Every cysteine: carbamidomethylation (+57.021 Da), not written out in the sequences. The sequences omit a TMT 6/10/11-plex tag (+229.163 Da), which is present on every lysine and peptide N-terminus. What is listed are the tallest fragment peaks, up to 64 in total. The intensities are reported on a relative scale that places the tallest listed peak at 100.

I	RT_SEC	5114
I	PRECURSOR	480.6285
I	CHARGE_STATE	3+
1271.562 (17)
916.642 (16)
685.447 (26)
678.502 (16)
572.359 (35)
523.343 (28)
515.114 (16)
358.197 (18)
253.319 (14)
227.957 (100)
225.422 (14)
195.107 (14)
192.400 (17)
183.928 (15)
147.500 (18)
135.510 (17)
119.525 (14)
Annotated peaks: y2 523.343, b4 572.359, b5 685.447
Proposed peptides:
1. ALSALMTFK (90%)
Molecular formula: C61[13C]8H116N12[15N]2O16S | Share of listed intensity explained: 23% | Cleavages seen: 3 of 8 | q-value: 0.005 | From protein: Glutamate dehydrogenase, mitochondrial (Gdh, P54385) | Location: 154-162

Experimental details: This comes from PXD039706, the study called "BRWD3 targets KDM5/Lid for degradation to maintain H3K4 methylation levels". Species: Drosophila melanogaster. Recorded for this sample: material: embryos; time: 18-24 h after egg laying; extract: anti-HA immunoprecipitation; mixed conditions: BRWD3-HA IP and Oregon-R control IP, 3 replicates each. The digesting enzyme was trypsin. Spectra were recorded on Orbitrap Fusion using HCD fragmentation.